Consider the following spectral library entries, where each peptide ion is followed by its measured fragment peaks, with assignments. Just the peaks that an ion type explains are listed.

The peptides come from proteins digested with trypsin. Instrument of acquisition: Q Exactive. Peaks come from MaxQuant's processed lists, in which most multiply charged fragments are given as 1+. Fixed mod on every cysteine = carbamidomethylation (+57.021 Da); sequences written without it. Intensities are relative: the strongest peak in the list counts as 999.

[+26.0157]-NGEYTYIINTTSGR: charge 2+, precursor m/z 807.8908
113.071 | 44 a1
136.076 | 166 immonium Y
141.066 | 31 b1
158.092 | 35 y1-NH3
170.092 | 149 a2
175.119 | 121 y1
187.072 | 38 int GE
198.087 | 471 b2
232.140 | 35 y2
247.108 | 52 int YT-H2O
265.118 | 99 int YT
299.135 | 376 a3
309.120 | 42 b3-H2O
310.103 | 168 b3-NH3
319.173 | 76 y3
327.130 | 999 b3
420.219 | 97 y4
490.193 | 160 b4
521.267 | 96 y5
573.229 | 287 b5-H2O
591.242 | 53 b5
618.283 | 43 y6-NH3
635.309 | 329 y6
731.370 | 29 y7-NH3
736.294 | 110 b6-H2O
748.395 | 672 y7
861.480 | 544 y8
1024.542 | 722 y9
1107.576 | 45 y10-H2O
1125.589 | 861 y10
1270.634 | 69 y11-H2O
1288.654 | 675 y11
1417.699 | 46 y12
Certainty: probable